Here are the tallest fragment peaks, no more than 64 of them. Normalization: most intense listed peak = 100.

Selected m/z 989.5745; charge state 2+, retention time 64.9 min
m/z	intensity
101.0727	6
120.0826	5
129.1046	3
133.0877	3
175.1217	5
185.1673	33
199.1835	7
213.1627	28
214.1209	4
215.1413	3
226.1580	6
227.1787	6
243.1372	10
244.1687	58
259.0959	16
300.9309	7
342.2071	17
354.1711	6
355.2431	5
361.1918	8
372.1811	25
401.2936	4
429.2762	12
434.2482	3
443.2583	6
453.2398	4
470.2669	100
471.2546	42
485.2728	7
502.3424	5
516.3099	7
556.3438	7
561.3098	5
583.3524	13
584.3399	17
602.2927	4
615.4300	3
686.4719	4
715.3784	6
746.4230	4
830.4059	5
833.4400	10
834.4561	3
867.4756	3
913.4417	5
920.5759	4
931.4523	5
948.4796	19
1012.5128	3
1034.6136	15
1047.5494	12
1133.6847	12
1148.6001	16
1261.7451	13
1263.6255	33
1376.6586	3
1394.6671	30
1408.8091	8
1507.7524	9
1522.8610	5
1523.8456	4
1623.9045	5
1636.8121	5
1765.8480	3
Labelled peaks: 175.12 (y1 +R), 401.29 (y3 +LL), 502.34 (y4 +T), 615.43 (y5 +L), 686.47 (y6 +A), 920.58 (y8 +SF), 1034.61 (y9 +N), 1133.68 (y10 +V), 1261.75 (y11 +Q), 1408.81 (y12 +F), 1522.86 (y13 +N), 1623.90 (y14 +T), 227.18 (b2 +IL), 355.24 (b3 +Q), 867.48 (y15-H2O^2), 199.18 (a2), 101.07 (immonium Q), 120.08 (immonium F)
Putative peptide: ILQTNFQVNSFALTLLR [highly likely]
Elemental formula: C91H148N24O25
Mass error: +15.0 ppm
Bonds covered: 13 of 16
Residues the ladder does not order: S10-F11
Probably mixed in: VIEELMDTVDSYIPEPK (2+, m/z 989.50): 213.16 (b2), 244.17 (y2), 342.21 (b3), 470.27 (y4), 471.25 (b4), 583.35 (y5), 584.34 (b5), 715.38 (b6), 746.42 (y6), 830.41 (b7), 931.45 (b8), 948.48 (y8), 1047.55 (y9), 1148.60 (y10), 1263.63 (y11), 1394.67 (y12), 1507.75 (y13), 1636.81 (y14), 1765.85 (y15)

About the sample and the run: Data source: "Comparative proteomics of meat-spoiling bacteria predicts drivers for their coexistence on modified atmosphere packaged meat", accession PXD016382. Recorded for this sample: material: bacterial cells; medium: meat simulation medium; time: exponential growth phase. Proteins were cut into peptides with trypsin. Fragment spectra were generated by HCD and measured on Q Exactive HF-X.